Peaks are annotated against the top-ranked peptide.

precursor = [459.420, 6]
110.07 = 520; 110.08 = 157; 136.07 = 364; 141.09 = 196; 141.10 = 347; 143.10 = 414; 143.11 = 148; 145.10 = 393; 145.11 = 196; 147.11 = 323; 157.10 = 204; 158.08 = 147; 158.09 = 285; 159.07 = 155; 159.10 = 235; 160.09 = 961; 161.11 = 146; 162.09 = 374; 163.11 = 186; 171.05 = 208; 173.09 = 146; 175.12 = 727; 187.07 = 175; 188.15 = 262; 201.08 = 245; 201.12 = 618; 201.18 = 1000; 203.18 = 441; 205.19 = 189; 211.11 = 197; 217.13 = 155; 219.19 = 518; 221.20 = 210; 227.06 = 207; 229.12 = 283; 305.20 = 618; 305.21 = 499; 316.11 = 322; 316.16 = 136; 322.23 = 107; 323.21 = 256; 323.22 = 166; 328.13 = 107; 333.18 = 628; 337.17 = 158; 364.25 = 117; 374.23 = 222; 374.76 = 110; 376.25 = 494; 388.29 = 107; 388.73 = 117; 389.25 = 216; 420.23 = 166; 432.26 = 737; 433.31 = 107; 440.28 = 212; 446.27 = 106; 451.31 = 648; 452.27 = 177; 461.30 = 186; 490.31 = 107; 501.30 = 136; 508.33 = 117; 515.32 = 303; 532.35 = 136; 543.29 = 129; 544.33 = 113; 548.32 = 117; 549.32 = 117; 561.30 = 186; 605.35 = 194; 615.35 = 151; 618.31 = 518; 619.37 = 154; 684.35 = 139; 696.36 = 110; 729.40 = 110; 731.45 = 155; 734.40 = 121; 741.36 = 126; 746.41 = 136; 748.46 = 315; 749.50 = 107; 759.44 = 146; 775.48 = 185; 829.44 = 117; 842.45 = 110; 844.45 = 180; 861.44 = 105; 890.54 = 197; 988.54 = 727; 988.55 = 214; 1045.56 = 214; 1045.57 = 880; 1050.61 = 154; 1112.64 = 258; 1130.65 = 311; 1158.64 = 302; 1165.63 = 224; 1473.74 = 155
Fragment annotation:
mz,ion
1045.57,b7
432.26,y4
175.12,y1
333.18,y3
618.31,y6
305.21,intact tag
376.25,b1
1130.65,a8
515.32,b2-17
1158.64,b8
158.09,y1-17
1165.63,y8
988.55,b6
605.35,int(DK[iTRAQ8plex]G)
561.30,y5
1473.74,b11
1050.61,y7
619.37,int(K[iTRAQ8plex]GE)
615.35,b9^2
759.44,b4-17
316.16,y3-17
532.35,b2
543.29,y5-18
388.73,b4^2
Potential peptides:
1) [iTRAQ8plex]-ARPFPDGLAEDIDK[iTRAQ8plex]GEVSAR (0.99)
Molecular formula: C106[13C]14H195N33[15N]2O38
Monoisotopic mass: 2750.4813 Da
Matched intensity: 30%
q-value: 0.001
Residues the ladder does not order: P3-F4, P5-D6, E10-D11, S18-A19

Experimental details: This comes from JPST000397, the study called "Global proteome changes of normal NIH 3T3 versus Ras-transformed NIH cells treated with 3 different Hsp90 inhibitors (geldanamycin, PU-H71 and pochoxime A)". This sample is of Mus musculus origin. An isogenic pair of normal and Ras-transformed NIH-3T3 mouse fibroblasts was used to test how three chemically different Hsp90 inhibitors (geldanamycin, PU-H71, pochoxime A) change the proteome, and whether transformed cells are more sensitive. Cells were treated at IC25 doses or with DMSO for 24 h, and the eight conditions were multiplexed with iTRAQ 8-plex in three biological experiments, each fractionated before LC-MS/MS. Recorded for this sample: material: cultured fibroblast cells; time: 24 h treatment; medium: DMEM with 10% fetal bovine serum; mixed in run: normal NIH-3T3 and Ras-transformed NIH-3T3 cells treated with vehicle (DMSO), geldanamycin, PU-H71 or pochoxime A. Proteolytic enzyme: trypsin. Analysis was carried out on TripleTOF 5600.